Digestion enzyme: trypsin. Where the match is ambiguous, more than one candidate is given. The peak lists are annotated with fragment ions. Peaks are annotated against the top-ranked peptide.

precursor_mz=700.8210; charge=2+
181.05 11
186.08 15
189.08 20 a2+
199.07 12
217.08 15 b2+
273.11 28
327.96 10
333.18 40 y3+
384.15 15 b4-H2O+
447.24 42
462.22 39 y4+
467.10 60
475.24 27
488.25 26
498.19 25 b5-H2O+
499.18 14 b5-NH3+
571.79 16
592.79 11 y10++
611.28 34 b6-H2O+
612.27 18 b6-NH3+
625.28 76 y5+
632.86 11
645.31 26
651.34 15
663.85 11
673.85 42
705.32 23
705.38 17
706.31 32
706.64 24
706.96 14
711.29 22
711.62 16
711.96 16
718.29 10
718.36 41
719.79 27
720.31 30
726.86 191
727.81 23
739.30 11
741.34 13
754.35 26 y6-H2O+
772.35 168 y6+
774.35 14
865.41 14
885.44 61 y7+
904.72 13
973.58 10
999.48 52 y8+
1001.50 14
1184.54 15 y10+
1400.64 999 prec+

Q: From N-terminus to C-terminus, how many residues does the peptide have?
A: Its length is 12 residues.

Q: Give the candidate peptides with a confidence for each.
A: {"ESGQNLFYEGEK": "secure, 99%"}

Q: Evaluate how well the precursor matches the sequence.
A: Theoretical m/z = 700.8201, thus error = +1.3 ppm.

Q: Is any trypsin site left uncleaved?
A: None.